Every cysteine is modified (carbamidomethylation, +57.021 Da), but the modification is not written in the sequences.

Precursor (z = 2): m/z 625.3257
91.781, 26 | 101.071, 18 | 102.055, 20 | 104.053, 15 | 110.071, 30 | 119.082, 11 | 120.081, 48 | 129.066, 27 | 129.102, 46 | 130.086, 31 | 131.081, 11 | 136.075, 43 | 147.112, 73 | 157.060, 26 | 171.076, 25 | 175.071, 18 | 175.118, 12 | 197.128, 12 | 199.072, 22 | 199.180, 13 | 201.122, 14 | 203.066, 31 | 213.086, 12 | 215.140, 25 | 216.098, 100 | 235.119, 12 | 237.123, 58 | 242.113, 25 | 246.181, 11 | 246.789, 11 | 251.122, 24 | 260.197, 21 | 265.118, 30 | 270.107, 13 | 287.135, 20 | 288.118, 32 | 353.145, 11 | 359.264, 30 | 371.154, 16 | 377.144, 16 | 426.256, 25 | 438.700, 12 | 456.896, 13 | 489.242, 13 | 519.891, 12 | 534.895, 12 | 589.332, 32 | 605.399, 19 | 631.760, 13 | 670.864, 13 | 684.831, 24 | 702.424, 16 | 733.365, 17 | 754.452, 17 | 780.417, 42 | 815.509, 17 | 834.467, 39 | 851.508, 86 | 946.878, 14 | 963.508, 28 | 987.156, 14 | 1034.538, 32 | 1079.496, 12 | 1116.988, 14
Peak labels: {"147.112": "y1 +K", "260.197": "y2 +L", "359.264": "y3 +V", "605.399": "y5 +FV", "834.467": "y7 +ND", "963.508": "y8 +E", "1034.538": "y9 +A", "216.098": "b2 +TN", "287.135": "b3 +A", "129.102": "y1-H2O", "130.086": "y1-NH3", "702.424": "y6-H2O", "199.072": "b2-NH3", "270.107": "b3-NH3", "377.144": "internal NDF", "102.055": "Imm-E", "120.081": "Imm-F"}
Interpretation: TNAENDFVVLK - 99%
Modifications: none
Molecular formula: C55H88N14O19
Theoretical neutral mass: 1248.6350 Da
Error: +1.5 ppm
Bond coverage: 7 of 10
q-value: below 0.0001
Species: Mus musculus
Observed mass: 1248.637 Da
Residues whose order the peaks leave open: T1-N2, N5-D6, F7-V8

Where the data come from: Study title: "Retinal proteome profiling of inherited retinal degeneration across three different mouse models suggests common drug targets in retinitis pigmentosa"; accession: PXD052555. In terms of species, the sample is from Mus musculus. The sample: material: retina; genotype: Pde6b rd10 homozygous; health: retinitis pigmentosa model; time: postnatal day 38; setting: dark rearing to postnatal day 28, then cyclic light rearing for 9 days; sex: male. Digested with trypsin. Measured on Q Exactive (HCD).